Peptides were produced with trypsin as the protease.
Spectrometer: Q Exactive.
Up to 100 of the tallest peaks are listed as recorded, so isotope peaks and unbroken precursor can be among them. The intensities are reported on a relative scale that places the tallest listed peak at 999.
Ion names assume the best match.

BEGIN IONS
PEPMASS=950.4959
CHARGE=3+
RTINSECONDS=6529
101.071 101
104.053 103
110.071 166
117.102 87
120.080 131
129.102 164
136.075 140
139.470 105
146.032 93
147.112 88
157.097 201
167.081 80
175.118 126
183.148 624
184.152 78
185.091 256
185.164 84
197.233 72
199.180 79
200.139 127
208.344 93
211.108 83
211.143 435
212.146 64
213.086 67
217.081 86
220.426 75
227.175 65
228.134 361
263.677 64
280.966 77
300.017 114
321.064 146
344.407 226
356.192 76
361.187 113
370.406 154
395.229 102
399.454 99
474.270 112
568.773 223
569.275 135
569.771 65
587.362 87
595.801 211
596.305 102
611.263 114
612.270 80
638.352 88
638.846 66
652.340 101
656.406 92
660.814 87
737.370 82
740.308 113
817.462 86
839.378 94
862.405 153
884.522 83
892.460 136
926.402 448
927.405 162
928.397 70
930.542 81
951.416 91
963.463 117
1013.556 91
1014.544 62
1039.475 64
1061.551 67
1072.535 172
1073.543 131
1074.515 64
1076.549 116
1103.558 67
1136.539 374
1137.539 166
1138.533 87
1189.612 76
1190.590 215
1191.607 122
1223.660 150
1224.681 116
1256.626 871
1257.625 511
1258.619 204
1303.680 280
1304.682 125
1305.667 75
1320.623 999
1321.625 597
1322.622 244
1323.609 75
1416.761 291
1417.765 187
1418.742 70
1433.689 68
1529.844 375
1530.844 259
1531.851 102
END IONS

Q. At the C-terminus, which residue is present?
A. R, arginine.

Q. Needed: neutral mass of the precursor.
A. With 1.00728 as the proton mass, (m/z − 1.00728) × 3 = 2848.466 Da.

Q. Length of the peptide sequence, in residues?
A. Peptide length = 26 residues.

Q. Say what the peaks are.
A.
y1+	175.118
y5+	611.263
y6+	740.308
y7+	839.378
y8+	926.402
y9+	1039.475
y10+	1136.539
y10++	568.773
y12+	1320.623
y12++	660.814
y13+	1433.689
b2+	228.134
b3+	356.192
b6+	737.370
b11+	1190.590
b11++	595.801
b12+	1303.680
b12++	652.340
b13+	1416.761
b14+	1529.844
y8-CH4SO+	862.405
y10-CH4SO+	1072.535
y12-CH4SO+	1256.626
b2-NH3+	211.108
a2+	200.139
LPSP internal	395.229
Q immonium	101.071
M immonium	104.053
H immonium	110.071
y10++ iso1	569.275
b11++ iso1	596.305
y5+ iso1	612.270
y8+ iso1	927.405
y10-CH4SO+ iso1	1073.543
y10+ iso1	1137.539
y10+ iso2	1138.533
y12-CH4SO+ iso1	1257.625
y12-CH4SO+ iso2	1258.619
b12+ iso1	1304.682
y12+ iso1	1321.625
y12+ iso2	1322.622
b13+ iso1	1417.765
b14+ iso1	1530.844
b14+ iso2	1531.851

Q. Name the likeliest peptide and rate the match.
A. VQQMIHPGVEALLLPSPISVEMSAM[Oxidation]R (prob. 0.85); alternatively VQQMIHPGVEALLLPSPISVEM[Oxidation]SAMR (prob. 0.10)
The fragments leave the site open.

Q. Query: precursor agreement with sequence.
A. The theoretical m/z is 950.4956, which gives an error of +0.3 ppm.

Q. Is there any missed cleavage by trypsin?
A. No missed cleavages.

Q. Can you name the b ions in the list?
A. b2, b3, b6, b11, b12, b13 and b14.

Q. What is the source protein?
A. Phenylalanine--tRNA ligase beta subunit (pheT, Q8XE32, Escherichia coli), residues 520 to 545.